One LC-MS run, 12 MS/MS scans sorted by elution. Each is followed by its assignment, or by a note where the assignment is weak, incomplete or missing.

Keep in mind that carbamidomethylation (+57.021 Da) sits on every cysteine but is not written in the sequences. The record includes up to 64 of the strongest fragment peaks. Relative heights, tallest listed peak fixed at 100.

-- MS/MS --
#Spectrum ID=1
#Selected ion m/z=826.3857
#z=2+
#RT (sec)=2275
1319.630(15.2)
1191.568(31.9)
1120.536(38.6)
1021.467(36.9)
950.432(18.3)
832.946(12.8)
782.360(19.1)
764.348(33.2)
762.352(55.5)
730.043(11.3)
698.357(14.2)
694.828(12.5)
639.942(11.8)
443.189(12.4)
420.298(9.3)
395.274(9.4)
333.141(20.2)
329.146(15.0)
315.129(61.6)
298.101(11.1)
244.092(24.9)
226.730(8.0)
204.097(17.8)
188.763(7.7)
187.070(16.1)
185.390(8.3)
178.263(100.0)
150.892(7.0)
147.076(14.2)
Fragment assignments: none
Sequence: no confident match

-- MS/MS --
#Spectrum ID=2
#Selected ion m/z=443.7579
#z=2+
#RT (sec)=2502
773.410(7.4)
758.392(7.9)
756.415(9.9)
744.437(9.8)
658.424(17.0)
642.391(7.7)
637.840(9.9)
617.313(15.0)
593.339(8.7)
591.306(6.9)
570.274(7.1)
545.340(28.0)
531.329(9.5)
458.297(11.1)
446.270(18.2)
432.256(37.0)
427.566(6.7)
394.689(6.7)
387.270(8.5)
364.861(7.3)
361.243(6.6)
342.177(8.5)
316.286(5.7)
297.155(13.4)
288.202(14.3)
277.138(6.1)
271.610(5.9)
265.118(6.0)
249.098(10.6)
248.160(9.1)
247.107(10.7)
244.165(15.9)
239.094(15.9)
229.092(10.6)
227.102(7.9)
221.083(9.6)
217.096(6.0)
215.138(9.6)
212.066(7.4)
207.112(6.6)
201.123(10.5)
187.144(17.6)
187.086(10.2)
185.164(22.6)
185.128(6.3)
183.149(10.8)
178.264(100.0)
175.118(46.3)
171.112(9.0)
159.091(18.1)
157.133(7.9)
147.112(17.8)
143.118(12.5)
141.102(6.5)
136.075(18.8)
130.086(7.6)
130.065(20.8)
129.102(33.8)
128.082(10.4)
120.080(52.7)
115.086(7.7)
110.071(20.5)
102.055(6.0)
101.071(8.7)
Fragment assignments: 175.118 y1; 288.202 y2; 432.256 y4; 545.340 y5; 658.424 y6; 229.092 b2; 342.177 b3; 212.066 b2-NH3
Sequence: NNLLGSLR
Probability correct: 75%
Close rivals: none of these (25%)

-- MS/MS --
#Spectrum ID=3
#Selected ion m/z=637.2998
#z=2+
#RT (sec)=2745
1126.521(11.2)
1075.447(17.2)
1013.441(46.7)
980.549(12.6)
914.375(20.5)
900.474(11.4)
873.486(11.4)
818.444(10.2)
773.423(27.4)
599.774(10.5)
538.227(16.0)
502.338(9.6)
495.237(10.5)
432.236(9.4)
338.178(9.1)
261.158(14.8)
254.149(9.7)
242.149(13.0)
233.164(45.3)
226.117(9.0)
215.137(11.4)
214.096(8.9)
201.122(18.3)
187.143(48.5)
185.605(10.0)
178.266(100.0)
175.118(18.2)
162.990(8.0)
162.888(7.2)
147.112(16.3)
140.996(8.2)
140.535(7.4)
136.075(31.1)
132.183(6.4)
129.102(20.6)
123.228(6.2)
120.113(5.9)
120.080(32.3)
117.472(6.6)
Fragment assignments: 147.112 y1; 914.375 y8; 1013.441 y9; 1126.521 y10; 261.158 b2; 129.102 y1-H2O; 233.164 a2; 120.080 imm F; 136.075 imm Y
Sequence: FLVEDYDASSK
Probability correct: 85%
Close rivals: none of these (15%)
Elemental formula: C57H84N12O21 | Intensity explained: 34% | Protein match: Phosphoinositide phospholipase C (PLCD1, A0A8I5NU14)

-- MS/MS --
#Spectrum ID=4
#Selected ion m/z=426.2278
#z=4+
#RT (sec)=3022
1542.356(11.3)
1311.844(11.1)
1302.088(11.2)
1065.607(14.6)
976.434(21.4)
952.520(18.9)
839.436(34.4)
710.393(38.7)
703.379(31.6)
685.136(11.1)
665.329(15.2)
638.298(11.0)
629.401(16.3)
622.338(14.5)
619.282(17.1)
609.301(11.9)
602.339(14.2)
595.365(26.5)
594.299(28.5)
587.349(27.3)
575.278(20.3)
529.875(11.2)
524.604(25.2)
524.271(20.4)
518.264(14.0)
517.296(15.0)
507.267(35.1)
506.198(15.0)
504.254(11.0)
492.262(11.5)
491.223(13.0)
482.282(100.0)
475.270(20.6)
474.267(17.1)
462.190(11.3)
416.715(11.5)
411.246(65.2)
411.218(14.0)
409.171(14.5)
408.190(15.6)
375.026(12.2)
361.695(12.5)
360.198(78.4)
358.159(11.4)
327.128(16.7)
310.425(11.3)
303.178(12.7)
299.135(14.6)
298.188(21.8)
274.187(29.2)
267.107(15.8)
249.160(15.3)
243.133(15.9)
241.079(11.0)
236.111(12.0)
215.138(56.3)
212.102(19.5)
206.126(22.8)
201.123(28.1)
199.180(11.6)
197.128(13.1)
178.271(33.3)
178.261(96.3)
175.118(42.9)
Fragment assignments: none
Sequence: unknown

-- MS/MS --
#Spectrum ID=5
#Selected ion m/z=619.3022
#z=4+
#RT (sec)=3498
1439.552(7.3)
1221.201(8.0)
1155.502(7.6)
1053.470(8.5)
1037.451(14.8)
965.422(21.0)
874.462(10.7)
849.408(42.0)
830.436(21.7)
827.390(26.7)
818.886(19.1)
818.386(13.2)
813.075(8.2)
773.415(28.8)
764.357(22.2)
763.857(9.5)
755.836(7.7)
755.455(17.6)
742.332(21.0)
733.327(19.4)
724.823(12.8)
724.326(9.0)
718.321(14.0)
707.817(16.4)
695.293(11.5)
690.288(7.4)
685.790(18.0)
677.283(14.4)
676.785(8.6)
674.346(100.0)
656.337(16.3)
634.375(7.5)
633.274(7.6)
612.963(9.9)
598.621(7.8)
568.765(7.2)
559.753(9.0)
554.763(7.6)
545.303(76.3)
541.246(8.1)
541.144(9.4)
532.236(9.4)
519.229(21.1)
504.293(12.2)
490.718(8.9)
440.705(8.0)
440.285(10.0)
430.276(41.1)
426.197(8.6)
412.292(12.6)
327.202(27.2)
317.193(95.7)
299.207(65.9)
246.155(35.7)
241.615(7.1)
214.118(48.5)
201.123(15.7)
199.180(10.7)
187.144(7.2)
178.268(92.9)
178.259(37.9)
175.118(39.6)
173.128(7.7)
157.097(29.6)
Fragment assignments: none
Sequence: unassigned

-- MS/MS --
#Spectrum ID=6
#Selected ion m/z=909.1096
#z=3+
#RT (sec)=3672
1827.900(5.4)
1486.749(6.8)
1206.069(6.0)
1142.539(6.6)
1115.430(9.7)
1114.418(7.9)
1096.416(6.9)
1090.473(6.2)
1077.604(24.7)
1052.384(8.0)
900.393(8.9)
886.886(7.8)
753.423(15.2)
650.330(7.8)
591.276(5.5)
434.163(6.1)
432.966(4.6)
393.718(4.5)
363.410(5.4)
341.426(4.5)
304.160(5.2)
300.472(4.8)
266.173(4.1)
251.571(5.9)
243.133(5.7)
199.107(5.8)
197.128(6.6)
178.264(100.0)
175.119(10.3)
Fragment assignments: none
Sequence: unassigned

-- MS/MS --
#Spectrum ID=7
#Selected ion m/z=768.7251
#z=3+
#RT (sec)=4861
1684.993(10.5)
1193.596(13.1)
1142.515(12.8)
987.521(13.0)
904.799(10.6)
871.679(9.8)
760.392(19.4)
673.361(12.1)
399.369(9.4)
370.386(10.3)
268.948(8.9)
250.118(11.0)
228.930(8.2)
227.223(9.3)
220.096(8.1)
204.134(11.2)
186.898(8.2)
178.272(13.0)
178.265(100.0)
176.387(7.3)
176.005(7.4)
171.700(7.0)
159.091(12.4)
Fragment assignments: 204.134 y2; 673.361 y6; 760.392 y7; 987.521 y9; 159.091 imm W
Sequence: GATLAFLNDEVWNLSNVQQGK
Probability correct: 60%
Close rivals: none of these (40%)

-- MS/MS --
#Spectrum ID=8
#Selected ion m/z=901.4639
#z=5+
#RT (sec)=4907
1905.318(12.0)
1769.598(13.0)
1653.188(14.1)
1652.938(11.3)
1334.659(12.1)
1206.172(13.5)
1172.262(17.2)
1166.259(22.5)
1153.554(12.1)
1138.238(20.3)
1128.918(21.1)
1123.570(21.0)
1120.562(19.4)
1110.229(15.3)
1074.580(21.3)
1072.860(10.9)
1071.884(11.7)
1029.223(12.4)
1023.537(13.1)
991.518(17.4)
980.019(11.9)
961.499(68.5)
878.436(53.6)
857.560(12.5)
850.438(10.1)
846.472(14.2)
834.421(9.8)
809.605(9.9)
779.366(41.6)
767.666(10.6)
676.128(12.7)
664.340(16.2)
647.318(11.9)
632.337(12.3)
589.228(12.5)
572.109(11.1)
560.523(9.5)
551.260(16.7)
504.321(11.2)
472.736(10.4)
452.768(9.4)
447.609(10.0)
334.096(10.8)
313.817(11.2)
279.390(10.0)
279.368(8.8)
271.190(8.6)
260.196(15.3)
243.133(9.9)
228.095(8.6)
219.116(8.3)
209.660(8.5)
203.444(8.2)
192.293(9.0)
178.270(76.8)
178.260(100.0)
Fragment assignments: none
Sequence: no reliable match

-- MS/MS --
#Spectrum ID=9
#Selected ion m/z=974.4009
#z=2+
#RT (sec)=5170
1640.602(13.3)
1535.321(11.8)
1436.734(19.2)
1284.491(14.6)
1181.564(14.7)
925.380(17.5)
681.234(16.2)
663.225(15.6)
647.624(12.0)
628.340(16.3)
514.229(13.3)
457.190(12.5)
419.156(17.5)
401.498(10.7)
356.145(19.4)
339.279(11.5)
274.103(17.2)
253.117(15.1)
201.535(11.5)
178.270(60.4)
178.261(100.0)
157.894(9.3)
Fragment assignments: none
Sequence: unidentified

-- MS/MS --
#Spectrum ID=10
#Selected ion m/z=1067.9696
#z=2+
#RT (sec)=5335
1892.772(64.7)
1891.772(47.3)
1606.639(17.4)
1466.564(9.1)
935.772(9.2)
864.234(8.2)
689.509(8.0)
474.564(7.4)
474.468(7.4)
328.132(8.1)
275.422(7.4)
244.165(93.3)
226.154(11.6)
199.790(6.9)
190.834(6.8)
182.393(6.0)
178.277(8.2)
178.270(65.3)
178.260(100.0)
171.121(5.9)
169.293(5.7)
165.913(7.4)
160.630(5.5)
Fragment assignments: none
Sequence: unassigned

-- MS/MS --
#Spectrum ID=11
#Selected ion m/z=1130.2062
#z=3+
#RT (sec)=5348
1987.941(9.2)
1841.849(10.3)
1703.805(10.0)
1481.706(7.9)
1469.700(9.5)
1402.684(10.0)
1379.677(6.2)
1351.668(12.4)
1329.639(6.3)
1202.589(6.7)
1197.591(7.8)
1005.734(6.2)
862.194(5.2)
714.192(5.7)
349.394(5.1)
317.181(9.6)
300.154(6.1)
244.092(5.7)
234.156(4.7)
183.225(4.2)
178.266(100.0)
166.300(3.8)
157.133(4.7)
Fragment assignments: none
Sequence: no reliable match
Some peaks fit a peptide that may have been co-isolated: LADQCTGLQGFLVFHSFGGGTGSGFTSLLMER, charge 3, m/z 1130.88; its peaks: 300.154 b3; 1197.591 y11; 1469.700 y15; 1703.805 y17; 1987.941 y19

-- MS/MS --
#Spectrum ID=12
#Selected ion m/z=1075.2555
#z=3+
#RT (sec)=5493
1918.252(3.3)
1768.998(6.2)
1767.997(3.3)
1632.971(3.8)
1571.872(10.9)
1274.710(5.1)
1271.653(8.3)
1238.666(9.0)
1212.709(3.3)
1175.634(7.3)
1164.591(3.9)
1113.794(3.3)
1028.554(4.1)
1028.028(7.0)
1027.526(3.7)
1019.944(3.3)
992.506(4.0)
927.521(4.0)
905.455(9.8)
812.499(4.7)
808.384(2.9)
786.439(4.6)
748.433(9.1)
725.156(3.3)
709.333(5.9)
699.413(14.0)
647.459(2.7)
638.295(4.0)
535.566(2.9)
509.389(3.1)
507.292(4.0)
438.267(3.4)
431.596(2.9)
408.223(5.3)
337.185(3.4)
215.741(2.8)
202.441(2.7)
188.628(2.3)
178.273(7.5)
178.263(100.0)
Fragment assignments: none
Sequence: unknown

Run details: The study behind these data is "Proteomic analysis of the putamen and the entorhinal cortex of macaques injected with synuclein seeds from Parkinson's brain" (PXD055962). Recorded for this sample: organism: Papio (baboon). Peptides were generated by digestion with trypsin. Precursors were fragmented using HCD; instrument: Orbitrap Fusion Lumos.